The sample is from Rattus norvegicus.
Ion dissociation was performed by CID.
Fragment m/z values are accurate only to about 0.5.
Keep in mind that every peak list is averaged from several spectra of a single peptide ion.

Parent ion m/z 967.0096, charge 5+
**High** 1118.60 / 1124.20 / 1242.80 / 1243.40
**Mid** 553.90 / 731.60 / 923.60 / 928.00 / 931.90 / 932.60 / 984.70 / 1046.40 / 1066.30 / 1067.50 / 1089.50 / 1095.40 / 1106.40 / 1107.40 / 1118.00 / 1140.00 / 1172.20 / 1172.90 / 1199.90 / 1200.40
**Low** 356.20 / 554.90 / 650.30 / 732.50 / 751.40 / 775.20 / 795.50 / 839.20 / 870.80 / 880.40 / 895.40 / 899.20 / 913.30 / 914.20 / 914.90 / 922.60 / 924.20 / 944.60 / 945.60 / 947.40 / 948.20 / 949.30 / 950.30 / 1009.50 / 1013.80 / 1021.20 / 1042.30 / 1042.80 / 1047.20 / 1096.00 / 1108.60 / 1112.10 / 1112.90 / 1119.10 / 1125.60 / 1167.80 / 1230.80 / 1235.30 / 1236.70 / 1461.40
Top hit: GGGGDEEPGEYQHIHTESPESADEQKGESSASSPEEPEETTC(cam)LEK (highly likely, 90%)
PTMs: carbamidomethylation on C42 | Theoretical neutral mass: 4830.0118 Da | Matched intensity: 42% | Bonds covered: 10 of 44 | Species: Rattus norvegicus
Labelled peaks: 650.30 y5, 751.40 y6, 880.40 y7, 1009.50 y8, 1106.40 y9, 553.90 y9++, 1461.40 y12, 731.60 y12++, 922.60 b26+++, 1066.30 b31+++, 1095.40 b32+++, 1199.90 b35+++, 1242.80 b36+++, 984.70 y27+++ or b28+++, 1013.80 y28+++ or b29+++, 1124.20 b33+++ or b22-H2O++, 1107.40 y9 iso1